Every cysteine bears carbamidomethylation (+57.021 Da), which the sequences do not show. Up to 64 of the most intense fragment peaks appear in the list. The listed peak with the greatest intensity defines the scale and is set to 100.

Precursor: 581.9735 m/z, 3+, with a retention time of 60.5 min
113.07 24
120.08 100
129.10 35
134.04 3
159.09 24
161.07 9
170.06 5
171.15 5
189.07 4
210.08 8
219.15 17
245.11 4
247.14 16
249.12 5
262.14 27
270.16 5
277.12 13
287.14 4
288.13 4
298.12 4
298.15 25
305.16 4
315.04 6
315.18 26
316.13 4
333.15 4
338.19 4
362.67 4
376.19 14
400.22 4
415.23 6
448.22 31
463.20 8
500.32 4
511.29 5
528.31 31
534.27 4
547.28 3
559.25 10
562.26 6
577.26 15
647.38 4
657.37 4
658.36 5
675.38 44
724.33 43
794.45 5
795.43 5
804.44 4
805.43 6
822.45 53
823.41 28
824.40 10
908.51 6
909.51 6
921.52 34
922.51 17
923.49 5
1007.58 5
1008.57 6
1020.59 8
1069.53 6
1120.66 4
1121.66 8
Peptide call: KSAQLFFVVFEWKD
Match probability: 99%
Lower-ranked matches: none
Precursor error: -2.6 ppm | Bonds covered: 10 of 13 | From protein: Proton-activated chloride channel (PACC1, Q9H813) | Taxon: Homo sapiens | Observed mass: 1742.899 Da
Annotated peaks:
113.07 24 ?
120.08 100 F immonium
129.10 35 ?
134.04 3 y1
159.09 24 W immonium
161.07 9 ?
170.06 5 ?
171.15 5 ?
189.07 4 ?
210.08 8 ?
219.15 17 FV-28 internal
245.11 4 y2-17
247.14 16 FV internal
249.12 5 FE-28 internal
262.14 27 y2
270.16 5 ?
277.12 13 FE internal
287.14 4 SAQ internal
288.13 4 EW-28 internal
298.12 4 EW-18 internal
298.15 25 ?
305.16 4 ?
315.04 6 ?
315.18 26 WK internal
316.13 4 EW internal
333.15 4 ?
338.19 4 b6^2
362.67 4 y5^2
376.19 14 VFE internal
400.22 4 SAQL internal
415.23 6 b4
448.22 31 y3
463.20 8 FEW internal
500.32 4 a5
511.29 5 b5-17
528.31 31 b5
534.27 4 ?
547.28 3 ?
559.25 10 y4-18
562.26 6 VFEW internal
577.26 15 y4
647.38 4 a6
657.37 4 b6-18
658.36 5 b6-17
675.38 44 b6
724.33 43 y5
794.45 5 a7
795.43 5 ?
804.44 4 b7-18
805.43 6 b7-17
822.45 53 b7
823.41 28 ?
824.40 10 ?
908.51 6 ?
909.51 6 ?
921.52 34 b8
922.51 17 ?
923.49 5 ?
1007.58 5 ?
1008.57 6 ?
1020.59 8 b9
1069.53 6 y8
1120.66 4 ?
1121.66 8 ?

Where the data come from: Biological source: Homo sapiens. Fragmentation = HCD.